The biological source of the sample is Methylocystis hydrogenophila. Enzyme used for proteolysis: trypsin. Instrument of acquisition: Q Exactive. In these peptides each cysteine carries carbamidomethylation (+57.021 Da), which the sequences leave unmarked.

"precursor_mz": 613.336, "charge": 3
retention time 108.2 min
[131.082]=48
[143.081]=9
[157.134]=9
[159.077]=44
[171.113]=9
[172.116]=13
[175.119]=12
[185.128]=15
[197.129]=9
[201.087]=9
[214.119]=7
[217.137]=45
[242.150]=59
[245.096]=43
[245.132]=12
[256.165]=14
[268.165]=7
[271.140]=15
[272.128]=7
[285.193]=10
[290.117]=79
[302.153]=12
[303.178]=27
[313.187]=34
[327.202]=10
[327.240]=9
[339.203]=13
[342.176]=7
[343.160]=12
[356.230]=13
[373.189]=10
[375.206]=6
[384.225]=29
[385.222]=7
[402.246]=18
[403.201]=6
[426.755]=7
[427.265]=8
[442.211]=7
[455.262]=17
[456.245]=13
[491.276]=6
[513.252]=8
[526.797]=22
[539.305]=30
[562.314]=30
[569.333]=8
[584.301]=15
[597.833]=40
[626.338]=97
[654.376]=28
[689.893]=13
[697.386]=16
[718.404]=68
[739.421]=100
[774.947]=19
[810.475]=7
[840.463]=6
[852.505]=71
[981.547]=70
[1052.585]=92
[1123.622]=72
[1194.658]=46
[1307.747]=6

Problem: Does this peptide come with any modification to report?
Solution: No.

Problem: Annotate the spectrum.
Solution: 175.12 is y1 +R; 303.18 is y3 +GA; 402.25 is y4 +V; 539.31 is y5 +H; 626.34 is y6 +S; 739.42 is y7 +I; 852.51 is y8 +I; 426.76 is y8++; 981.55 is y9 +E; 491.28 is y9++; 1052.59 is y10 +A; 526.80 is y10++; 1123.62 is y11 +A; 562.31 is y11++; 1194.66 is y12 +A; 597.83 is y12++; 1307.75 is y13 +L; 654.38 is y13++; 689.89 is y14++ +A; 718.40 is y15++ +G; 774.95 is y16++ +L; 840.46 is y17++ +M; 159.08 is b2 +SA; 290.12 is b3 +M; 403.20 is b4 +L; 385.22 is y4-NH3; 442.21 is b5-H2O; 513.25 is b6-H2O; 131.08 is a2; 375.21 is a4; 143.08 is internal-AA; 157.13 is internal-AL-CO; 171.11 is internal-LG; 185.13 is internal-AL; 201.09 is internal-AE; 214.12 is internal-AAA; 217.14 is internal-ML-CO; 242.15 is internal-LGA; 245.13 is internal-ML; 256.17 is internal-ALA; 302.15 is internal-MLG; 313.19 is internal-GALA; 327.20 is internal-ALAA; 343.16 is internal-AAAE; 373.19 is internal-AMLG

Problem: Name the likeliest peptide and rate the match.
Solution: SAMLGALAAAEIISHVGAR
Estimated confidence: 99%
Other contenders: -

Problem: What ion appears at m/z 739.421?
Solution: m/z 739.421 is due to y7, that is, the last 7 residues (ISHVGAR), charge 1+.